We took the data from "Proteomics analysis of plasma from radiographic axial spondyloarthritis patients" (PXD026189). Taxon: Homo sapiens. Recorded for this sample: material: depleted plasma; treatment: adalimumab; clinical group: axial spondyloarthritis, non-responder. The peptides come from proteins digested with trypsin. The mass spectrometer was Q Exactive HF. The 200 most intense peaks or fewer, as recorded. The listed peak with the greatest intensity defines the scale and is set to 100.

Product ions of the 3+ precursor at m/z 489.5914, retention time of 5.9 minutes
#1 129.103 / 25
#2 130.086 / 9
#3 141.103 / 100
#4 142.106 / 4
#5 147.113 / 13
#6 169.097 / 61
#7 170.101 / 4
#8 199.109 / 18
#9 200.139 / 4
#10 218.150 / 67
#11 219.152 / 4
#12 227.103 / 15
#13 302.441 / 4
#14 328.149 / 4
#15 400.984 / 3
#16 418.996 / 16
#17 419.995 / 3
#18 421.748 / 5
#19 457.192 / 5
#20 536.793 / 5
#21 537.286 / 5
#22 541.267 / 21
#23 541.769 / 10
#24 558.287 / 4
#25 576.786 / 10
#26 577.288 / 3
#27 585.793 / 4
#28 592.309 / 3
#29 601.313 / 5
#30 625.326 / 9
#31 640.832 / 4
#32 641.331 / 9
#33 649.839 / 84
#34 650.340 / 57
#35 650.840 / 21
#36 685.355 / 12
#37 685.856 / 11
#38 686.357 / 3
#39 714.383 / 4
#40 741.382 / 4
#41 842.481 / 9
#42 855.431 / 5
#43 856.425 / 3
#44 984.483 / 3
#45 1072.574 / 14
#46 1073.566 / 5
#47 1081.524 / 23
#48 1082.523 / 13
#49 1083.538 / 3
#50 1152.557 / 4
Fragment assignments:
129.103	y1-H2O
130.086	y1-NH3
141.103	a2
142.106	a2 iso1
147.113	y1
169.097	b2
170.101	b2 iso1
199.109	internal PE-CO
200.139	y2-H2O
218.150	y2
219.152	y2 iso1
227.103	internal PE
328.149	internal PET
421.748	y7++
457.192	internal PETE
536.793	y9++
541.267	y5-NH3
558.287	y5
592.309	y10-H2O++
601.313	y10++
640.832	y11-H2O++
641.331	y11-NH3++
649.839	y11++
650.340	y11++ iso1
650.840	y11++ iso2
685.355	y12++
685.856	y12++ iso1
686.357	y12++ iso2
714.383	y6
842.481	y7
1072.574	y9
Potential peptides:
1) PAPETEKRPQDAK: firm, 99%
Mods: none; Calculated monoisotopic mass: 1465.7525 Da; Precursor mass error: -0.1 ppm; Bond coverage: 9 of 12; From protein: Complement C3 (C3, P01024); Residues: 1369-1381; Taxon: Homo sapiens; Observed mass: 1465.752 Da; Stretches of unproven order: T5-E6, P9-D11